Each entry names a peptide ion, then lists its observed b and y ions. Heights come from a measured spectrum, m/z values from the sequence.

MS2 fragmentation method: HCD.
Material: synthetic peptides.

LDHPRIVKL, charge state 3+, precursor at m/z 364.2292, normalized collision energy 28
132.102=25.20 = y_1; 183.592=0.34 = b_3++; 229.118=16.22 = b_2; 260.197=26.90 = y_2; 310.169=8.78 = b_5++; 314.729=1.00 = y_5++; 359.265=3.05 = y_3; 363.255=60.60 = y_6++; 366.177=19.63 = b_3; 416.245=8.42 = b_7++;
431.785=96.97 = y_7++; 472.349=1.16 = y_4; 480.293=35.86 = b_8++; 489.298=96.53 = y_8++; 619.331=4.91 = b_5; 628.450=3.30 = y_5; 725.503=100.00 = y_6; 831.484=2.85 = b_7

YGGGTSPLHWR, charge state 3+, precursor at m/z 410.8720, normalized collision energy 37
175.119=39.14 = y_1; 221.092=10.98 = b_2; 249.632=16.85 = y_3++; 306.174=6.06 = y_4++; 354.701=26.81 = y_5++; 361.198=44.48 = y_2; 398.217=10.18 = y_6++; 498.257=65.19 = y_3; 534.273=2.10 = y_10++; 611.341=30.83 = y_4;
708.394=100.00 = y_5; 795.426=34.89 = y_6; 896.474=4.10 = y_7; 953.495=1.94 = y_8

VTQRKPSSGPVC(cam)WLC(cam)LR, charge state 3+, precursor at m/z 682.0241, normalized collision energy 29
175.119=34.40 = y_1; 201.123=17.77 = b_2; 288.203=7.90 = y_2; 448.234=28.86 = y_3; 519.788=11.54 = b_10++; 552.278=28.59 = y_8++; 561.318=42.80 = y_4; 569.322=17.02 = b_11++; 613.378=16.09 = b_5; 649.338=39.58 = b_12++;
716.347=11.15 = y_12++; 747.397=57.71 = y_5; 798.919=10.50 = b_14++; 907.428=100.00 = y_6; 922.475=26.07 = y_15++; 941.516=27.17 = b_9; 972.998=27.03 = y_16++; 1006.496=22.78 = y_7; 1038.569=7.90 = b_10; 1103.549=19.03 = y_8;
1160.570=12.18 = y_9; 1247.602=8.19 = y_10

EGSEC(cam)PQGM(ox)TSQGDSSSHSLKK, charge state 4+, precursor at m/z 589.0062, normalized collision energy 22
147.113=1.20 = y_1; 187.071=0.84 = b_2; 274.103=0.71 = b_3; 275.208=0.33 = y_2; 391.867=0.45 = y_11+++; 403.146=3.17 = b_4; 420.877=2.06 = y_12+++; 437.243=2.96 = y_8++; 454.560=2.28 = y_13+++; 475.324=0.26 = y_4;
494.757=0.61 = y_9++; 503.572=4.12 = y_14+++; 522.579=7.84 = y_15+++; 523.267=12.12 = y_10++; 563.177=12.65 = b_5; 565.265=1.80 = y_16+++; 587.297=15.65 = y_11++; 597.616=100.00 = y_17+++; 630.813=17.40 = y_12++; 650.960=23.44 = y_18+++;
660.229=1.14 = b_6; 681.336=26.61 = y_13++; 693.974=0.56 = y_19+++; 722.984=1.08 = y_20+++; 741.992=0.62 = y_21+++; 754.854=8.00 = y_14++; 783.365=33.91 = y_15++; 786.447=0.31 = y_7; 788.288=3.43 = b_7; 845.309=2.71 = b_8;
847.394=1.46 = y_16++; 873.479=0.50 = y_8; 895.921=2.12 = y_17++; 992.345=0.64 = b_9; 1045.527=0.54 = y_10; 1180.425=0.26 = b_11

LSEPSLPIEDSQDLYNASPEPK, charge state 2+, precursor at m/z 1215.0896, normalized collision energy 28
147.113=1.53 = y_1; 201.123=6.70 = b_2; 244.166=43.41 = y_2; 330.166=9.84 = b_3; 373.208=1.51 = y_3; 427.219=10.42 = b_4; 470.261=51.56 = y_4; 514.251=23.96 = b_5; 557.293=40.48 = y_5; 627.335=73.49 = b_6;
628.330=31.30 = y_6; 724.388=4.63 = b_7; 742.373=29.81 = y_7; 837.472=5.67 = b_8; 853.399=1.11 = y_15++; 901.926=56.49 = y_16++; 905.436=20.75 = y_8; 958.468=16.44 = y_17++; 966.514=4.60 = b_9; 1018.520=15.54 = y_9;
1050.510=88.28 = y_19++; 1081.541=2.22 = b_10; 1115.031=8.44 = y_20++; 1133.547=11.47 = y_10; 1158.547=1.06 = y_21++; 1261.606=6.01 = y_11; 1348.638=17.80 = y_12; 1411.659=2.20 = b_13; 1463.665=19.78 = y_13; 1524.743=1.73 = b_14;
1592.708=19.31 = y_14; 1687.806=0.95 = b_15; 1705.792=4.18 = y_15; 1802.844=100.00 = y_16; 1915.928=3.24 = y_17; 1959.918=1.36 = b_18

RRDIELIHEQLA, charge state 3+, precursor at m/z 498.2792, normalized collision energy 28
203.139=19.91 = y_2; 214.622=13.77 = b_3++; 331.198=3.29 = y_3; 335.685=3.22 = b_5++; 392.227=2.60 = b_6++; 448.769=15.30 = b_7++; 460.240=1.66 = y_4; 517.299=51.70 = b_8++; 533.301=1.17 = y_9++; 581.820=80.19 = b_9++;
597.299=4.25 = y_5; 645.849=100.00 = b_10++; 702.391=3.41 = b_11++; 896.531=2.05 = b_7; 1065.594=1.70 = y_9

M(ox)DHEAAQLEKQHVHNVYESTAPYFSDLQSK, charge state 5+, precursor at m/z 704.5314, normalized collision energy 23
147.113=1.91 = y_1; 234.145=3.47 = y_2; 339.177=1.22 = y_6++; 362.203=2.78 = y_3; 412.711=8.12 = y_7++; 475.287=5.83 = y_4; 494.243=0.75 = y_8++; 542.769=100.00 = y_9++; 578.288=6.62 = y_10++; 590.314=10.13 = y_5;
595.609=1.90 = b_15+++; 628.632=5.52 = b_16+++; 677.346=33.15 = y_6; 682.987=7.53 = b_17+++; 717.825=1.33 = b_12++; 726.001=24.04 = b_18+++; 755.011=9.42 = b_19+++; 767.359=2.23 = b_13++; 784.041=5.26 = y_20+++; 788.694=11.18 = b_20+++;
812.373=38.13 = b_21+++; 824.415=36.33 = y_7; 844.724=2.97 = b_22+++; 899.078=4.07 = b_23+++; 942.445=3.16 = b_16++; 987.478=12.04 = y_8; 1084.531=18.10 = y_9; 1088.497=2.19 = b_18++; 1182.537=1.10 = b_20++; 1218.056=1.73 = b_21++

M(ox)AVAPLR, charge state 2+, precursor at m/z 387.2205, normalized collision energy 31
175.119=22.99 = y_1; 219.080=24.82 = b_2; 228.650=1.84 = y_4++; 278.184=0.36 = y_5++; 288.203=4.02 = y_2; 318.148=19.91 = b_3; 385.256=48.95 = y_3; 389.185=0.96 = b_4; 456.293=100.00 = y_4; 555.361=73.78 = y_5;
626.398=27.61 = y_6

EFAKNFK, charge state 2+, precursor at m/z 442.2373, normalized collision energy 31
147.113=100.00 = y_1; 268.663=3.73 = y_4++; 277.118=5.34 = b_2; 294.181=19.52 = y_2; 304.182=14.28 = y_5++; 377.716=25.39 = y_6++; 408.224=37.94 = y_3; 536.319=25.39 = y_4; 607.356=54.88 = y_5; 754.425=24.39 = y_6

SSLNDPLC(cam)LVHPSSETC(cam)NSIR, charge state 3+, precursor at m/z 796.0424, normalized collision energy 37
175.071=12.39 = b_2; 175.119=17.44 = y_1; 375.235=4.59 = y_3; 489.278=2.98 = y_4; 517.225=3.00 = b_5; 575.761=7.53 = y_10++; 644.291=9.16 = y_11++; 649.309=5.21 = y_5; 750.356=12.14 = y_6; 750.367=12.14 = y_13++;
830.383=7.64 = y_14++; 879.399=4.47 = y_7; 935.451=8.56 = y_16++; 966.431=5.89 = y_8; 1053.463=12.42 = y_9; 1150.516=100.00 = y_10; 1287.575=35.01 = y_11; 1386.643=9.89 = y_12; 1499.727=3.01 = y_13

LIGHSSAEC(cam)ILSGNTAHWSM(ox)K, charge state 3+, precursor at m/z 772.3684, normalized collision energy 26
147.113=19.27 = y_1; 227.175=13.36 = b_2; 381.180=35.38 = y_3; 421.256=34.91 = b_4; 438.705=7.97 = y_7++; 478.219=49.61 = b_9++; 508.288=8.63 = b_5; 524.237=12.33 = y_9++; 534.761=51.59 = b_10++; 567.260=31.84 = y_4;
567.753=73.09 = y_10++; 591.303=34.95 = b_11++; 624.296=31.21 = y_11++; 634.819=16.05 = b_12++; 666.357=12.39 = b_7; 704.318=17.81 = y_5; 775.356=35.68 = y_6; 795.400=51.16 = b_8; 874.923=46.39 = b_17++; 904.409=35.75 = y_16++;
947.925=73.56 = y_17++; 955.430=97.16 = b_9; 967.963=17.28 = b_18++; 1044.965=100.00 = y_19++; 1047.468=44.63 = y_9; 1068.514=51.55 = b_10; 1134.500=95.87 = y_10; 1247.584=45.36 = y_11

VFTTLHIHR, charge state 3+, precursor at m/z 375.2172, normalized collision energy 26
175.119=17.96 = y_1; 247.144=8.77 = b_2; 281.664=21.55 = y_4++; 312.178=17.24 = y_2; 338.206=17.27 = y_5++; 388.730=24.35 = y_6++; 425.262=30.40 = y_3; 439.254=100.00 = y_7++; 512.788=71.68 = y_8++; 562.321=38.75 = y_4;
562.324=38.75 = b_5; 675.405=21.12 = y_5; 776.453=17.35 = y_6; 877.500=2.09 = y_7